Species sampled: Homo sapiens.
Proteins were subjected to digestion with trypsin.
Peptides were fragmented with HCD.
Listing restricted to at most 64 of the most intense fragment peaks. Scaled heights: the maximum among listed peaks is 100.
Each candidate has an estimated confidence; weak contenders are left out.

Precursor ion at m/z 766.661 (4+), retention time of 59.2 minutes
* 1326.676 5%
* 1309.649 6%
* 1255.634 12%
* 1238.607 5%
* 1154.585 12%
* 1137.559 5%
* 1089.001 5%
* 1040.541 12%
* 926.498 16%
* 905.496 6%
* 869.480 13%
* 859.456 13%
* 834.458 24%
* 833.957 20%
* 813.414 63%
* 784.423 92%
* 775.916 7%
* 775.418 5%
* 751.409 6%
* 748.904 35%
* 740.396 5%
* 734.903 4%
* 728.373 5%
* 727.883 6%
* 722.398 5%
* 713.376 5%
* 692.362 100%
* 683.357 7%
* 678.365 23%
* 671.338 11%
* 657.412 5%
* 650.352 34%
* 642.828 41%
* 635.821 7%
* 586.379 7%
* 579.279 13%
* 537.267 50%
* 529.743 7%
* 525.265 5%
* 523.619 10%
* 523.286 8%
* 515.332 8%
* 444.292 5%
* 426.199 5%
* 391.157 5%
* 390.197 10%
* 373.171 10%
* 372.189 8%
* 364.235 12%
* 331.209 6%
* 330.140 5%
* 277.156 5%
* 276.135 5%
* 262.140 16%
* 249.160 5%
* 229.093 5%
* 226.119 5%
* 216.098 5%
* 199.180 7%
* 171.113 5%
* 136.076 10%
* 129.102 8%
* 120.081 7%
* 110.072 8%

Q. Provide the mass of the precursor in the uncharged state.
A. Using (m/z − 1.00728) × 4, the mass is 3062.615 Da.

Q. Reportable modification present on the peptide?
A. No, none to report.

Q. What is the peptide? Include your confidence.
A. {"ILHTAWHPVDNVIAVAATNNLYIFQDK": "almost certain"}

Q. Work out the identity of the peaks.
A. imm H (110.07); imm F (120.08); y1-H2O (129.10); imm Y (136.08); int AV (171.11); a2 (199.18); int TN (216.10); int NN (229.09); int LY-CO (249.16); y2 (262.14); int FQ (276.14); int LY (277.16); int TNN (330.14); b3 (364.24); y3-H2O (372.19); y3-NH3 (373.17); y3 (390.20); int PVDN (426.20); b14^3+ (523.29); b14^3+ isotope (523.62); int PVDNV (525.27); y4 (537.27); b11^2+ (642.83); y5 (650.35); b12-H2O^2+ (683.36); b12^2+ (692.36); b20^3+ (713.38); b6 (722.40); b13-NH3^2+ (740.40); b13^2+ (748.90); b14-H2O^2+ (775.42); b14-NH3^2+ (775.92); b14^2+ (784.42); y6 (813.41); b15^2+ (833.96); b15^2+ isotope (834.46); b7 (859.46); b16^2+ (869.48); y7 (926.50); y8 (1040.54); y9-NH3 (1137.56); y9 (1154.59); y10-NH3 (1238.61); y10 (1255.63); y11-NH3 (1309.65); y11 (1326.68)

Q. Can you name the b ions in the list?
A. b3, b6, b7, b11, b12, b13, b14, b15, b16 and b20.